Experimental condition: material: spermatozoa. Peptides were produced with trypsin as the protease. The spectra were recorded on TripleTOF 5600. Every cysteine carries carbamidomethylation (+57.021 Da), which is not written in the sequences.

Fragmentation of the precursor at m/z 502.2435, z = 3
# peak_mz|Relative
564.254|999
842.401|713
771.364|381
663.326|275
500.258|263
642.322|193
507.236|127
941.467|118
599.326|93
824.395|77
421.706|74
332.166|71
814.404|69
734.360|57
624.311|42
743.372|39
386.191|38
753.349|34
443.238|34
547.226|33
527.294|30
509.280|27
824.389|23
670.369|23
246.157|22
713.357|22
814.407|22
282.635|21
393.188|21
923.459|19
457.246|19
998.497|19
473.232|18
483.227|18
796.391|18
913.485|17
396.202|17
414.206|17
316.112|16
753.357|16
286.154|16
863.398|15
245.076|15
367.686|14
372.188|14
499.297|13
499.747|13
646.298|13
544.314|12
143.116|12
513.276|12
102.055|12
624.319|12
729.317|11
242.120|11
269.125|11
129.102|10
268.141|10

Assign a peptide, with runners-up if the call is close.
ERQLDEAVGNM(+15.99)AR
Certainty: 0.99
Close rivals: none found

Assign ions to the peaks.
{"246.157": "y2", "393.188": "y3", "507.236": "y4", "564.254": "y5", "282.635": "y5^2", "663.326": "y6", "332.166": "y6^2", "734.360": "y7", "367.686": "y7^2", "863.398": "y8", "286.154": "b2", "414.206": "b3", "527.294": "b4", "642.322": "b5", "771.364": "b6", "386.191": "b6^2", "842.401": "b7", "421.706": "b7^2", "941.467": "b8", "998.497": "b9", "499.747": "b9^2", "443.238": "y4-64", "500.258": "y5-64", "547.226": "y5-17", "599.326": "y6-64", "646.298": "y6-17", "670.369": "y7-64", "268.141": "b2-18", "269.125": "b2-17", "396.202": "b3-18", "509.280": "b4-18", "624.311": "b5-18", "753.349": "b6-18", "824.389": "b7-18", "923.459": "b8-18", "102.055": "a1", "499.297": "a4", "743.372": "a6", "814.407": "a7", "245.076": "int DE", "316.112": "int DEA", "513.276": "int RQLD"}

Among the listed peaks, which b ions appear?
b2, b3, b4, b5, b6, b7, b8 and b9.

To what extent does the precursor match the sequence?
The mass error is -0.9 ppm, as the calculated m/z is 502.2439.